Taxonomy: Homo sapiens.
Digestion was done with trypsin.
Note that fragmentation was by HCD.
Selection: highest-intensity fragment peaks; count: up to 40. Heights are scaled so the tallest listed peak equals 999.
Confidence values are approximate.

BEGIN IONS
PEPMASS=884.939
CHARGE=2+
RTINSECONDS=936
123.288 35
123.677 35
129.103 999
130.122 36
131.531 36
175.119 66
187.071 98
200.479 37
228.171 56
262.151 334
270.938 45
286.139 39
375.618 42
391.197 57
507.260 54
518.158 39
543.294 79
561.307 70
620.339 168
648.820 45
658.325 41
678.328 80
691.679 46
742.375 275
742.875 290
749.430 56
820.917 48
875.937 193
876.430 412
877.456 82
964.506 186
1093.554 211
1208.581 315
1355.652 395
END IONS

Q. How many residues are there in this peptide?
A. Peptide length = 15 residues.

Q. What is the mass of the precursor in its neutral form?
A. 1767.863 Da, which is the difference m/z − 1.00728 multiplied by 2.

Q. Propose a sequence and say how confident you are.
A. EGVKFDESEKTKESR (prob. 0.99)

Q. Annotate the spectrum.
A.
ion	m/z
y1	175.119
y2	262.151
y3	391.197
y5	620.339
y8	964.506
y9	1093.554
y10	1208.581
y11	1355.652
y11(2+)	678.328
y12(2+)	742.375
b2	187.071
b3	286.139
b5	561.307
b5-H2O	543.294
b6-H2O	658.325
precursor-H2O(2+)	875.937
precursor-NH3(2+)	876.430
int VK	228.171
y12(2+) isotope	742.875

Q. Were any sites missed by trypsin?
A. Number missed: 3, directly after K4, K10 and K12.

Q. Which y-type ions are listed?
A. y1, y2, y3, y5, y8, y9, y10, y11 and y12.